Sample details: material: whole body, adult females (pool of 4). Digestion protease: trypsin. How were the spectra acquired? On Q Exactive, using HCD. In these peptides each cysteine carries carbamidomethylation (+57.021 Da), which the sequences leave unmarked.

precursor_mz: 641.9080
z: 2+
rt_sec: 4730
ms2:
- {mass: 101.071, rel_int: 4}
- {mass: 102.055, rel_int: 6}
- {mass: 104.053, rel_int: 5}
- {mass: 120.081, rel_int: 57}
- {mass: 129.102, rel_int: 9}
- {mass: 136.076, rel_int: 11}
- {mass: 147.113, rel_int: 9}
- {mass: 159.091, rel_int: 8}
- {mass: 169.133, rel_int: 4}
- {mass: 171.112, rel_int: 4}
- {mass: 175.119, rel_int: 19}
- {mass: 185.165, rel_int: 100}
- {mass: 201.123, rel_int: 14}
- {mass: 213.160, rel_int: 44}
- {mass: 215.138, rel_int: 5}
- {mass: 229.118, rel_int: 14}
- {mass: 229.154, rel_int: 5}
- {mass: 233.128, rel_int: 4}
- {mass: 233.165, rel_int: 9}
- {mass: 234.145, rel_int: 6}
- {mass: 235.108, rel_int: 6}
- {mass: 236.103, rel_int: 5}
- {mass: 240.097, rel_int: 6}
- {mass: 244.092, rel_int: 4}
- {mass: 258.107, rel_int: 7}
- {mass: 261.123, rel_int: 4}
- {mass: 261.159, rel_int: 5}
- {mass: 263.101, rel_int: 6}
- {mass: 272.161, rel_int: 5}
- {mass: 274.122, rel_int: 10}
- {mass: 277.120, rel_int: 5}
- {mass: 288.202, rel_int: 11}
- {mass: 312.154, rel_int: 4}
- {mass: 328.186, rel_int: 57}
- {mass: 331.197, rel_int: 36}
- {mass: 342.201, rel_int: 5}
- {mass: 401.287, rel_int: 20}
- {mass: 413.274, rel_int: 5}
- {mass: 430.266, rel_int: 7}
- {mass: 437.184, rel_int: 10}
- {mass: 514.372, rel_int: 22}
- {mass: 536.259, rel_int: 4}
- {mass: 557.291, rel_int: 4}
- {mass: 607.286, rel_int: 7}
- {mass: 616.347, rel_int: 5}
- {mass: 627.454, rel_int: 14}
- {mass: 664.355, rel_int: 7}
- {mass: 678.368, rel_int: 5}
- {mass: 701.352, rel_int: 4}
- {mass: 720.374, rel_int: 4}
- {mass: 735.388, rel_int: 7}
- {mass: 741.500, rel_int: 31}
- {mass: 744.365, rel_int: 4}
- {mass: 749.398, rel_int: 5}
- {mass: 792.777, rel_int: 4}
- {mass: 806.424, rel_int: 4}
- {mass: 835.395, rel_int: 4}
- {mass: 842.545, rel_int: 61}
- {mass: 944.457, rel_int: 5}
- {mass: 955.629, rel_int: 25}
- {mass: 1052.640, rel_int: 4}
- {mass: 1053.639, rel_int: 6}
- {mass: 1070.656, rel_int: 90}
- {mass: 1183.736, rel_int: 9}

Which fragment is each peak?
175.12 → y(1)
185.17 → a(2)
201.12 → int LD-CO
213.16 → b(2)
215.14 → int LT
229.12 → int LD
288.20 → y(2)
328.19 → b(3)
342.20 → int LDL
401.29 → y(3)
514.37 → y(4)
627.45 → y(5)
741.50 → y(6)
842.55 → y(7)
955.63 → y(8)
1052.64 → y(9)-H2O
1053.64 → y(9)-NH3
1070.66 → y(9)
1183.74 → y(10)

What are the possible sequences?
VLDLTNLIIIR (confidence 99%)

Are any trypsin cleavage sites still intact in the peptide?
No missed cleavages.

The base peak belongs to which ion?
The signal at m/z 185.165 is annotated a(2): the first 2 residues (VL), charge 1+, minus CO.